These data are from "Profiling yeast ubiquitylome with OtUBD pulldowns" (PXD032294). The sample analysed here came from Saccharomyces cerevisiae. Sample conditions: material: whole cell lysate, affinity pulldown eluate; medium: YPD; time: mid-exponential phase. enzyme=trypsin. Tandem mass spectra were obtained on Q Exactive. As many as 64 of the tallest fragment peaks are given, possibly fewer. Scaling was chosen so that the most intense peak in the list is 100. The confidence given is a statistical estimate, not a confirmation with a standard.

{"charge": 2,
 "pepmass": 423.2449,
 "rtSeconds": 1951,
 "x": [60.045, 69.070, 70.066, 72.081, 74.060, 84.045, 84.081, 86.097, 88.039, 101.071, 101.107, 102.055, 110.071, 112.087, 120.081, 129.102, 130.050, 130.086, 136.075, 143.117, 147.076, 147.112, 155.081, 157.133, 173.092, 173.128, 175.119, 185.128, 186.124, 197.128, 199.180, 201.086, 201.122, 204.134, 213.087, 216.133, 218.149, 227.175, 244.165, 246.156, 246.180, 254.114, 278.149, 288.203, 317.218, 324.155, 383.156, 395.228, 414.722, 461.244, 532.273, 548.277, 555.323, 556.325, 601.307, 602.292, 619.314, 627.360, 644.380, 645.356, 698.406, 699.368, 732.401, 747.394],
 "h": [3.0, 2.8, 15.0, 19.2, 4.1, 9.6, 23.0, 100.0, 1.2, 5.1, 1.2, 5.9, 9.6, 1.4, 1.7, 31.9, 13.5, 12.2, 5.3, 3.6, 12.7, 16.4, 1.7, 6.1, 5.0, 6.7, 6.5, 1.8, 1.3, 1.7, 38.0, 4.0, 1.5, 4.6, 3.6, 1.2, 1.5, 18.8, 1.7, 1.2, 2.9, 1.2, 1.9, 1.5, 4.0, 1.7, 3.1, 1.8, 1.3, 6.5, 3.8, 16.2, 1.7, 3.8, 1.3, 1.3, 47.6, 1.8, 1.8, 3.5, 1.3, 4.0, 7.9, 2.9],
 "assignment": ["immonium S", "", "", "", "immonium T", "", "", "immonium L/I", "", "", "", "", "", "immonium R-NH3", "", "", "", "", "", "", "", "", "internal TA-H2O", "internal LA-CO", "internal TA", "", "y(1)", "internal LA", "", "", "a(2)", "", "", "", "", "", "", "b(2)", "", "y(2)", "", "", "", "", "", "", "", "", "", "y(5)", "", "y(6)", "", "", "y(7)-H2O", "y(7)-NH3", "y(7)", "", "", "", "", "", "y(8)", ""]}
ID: ILASGGTAR - firm, 99%
Modified residues: none; Monoisotopic mass: 844.4767 Da; Mass error: -1.7 ppm; Cleavages seen: 6 of 8; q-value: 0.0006; Source protein: Bifunctional purine biosynthesis protein ADE17 (ADE17, P38009); Residues: 32-40; Taxon: Saccharomyces cerevisiae; Neutral mass: 844.475 Da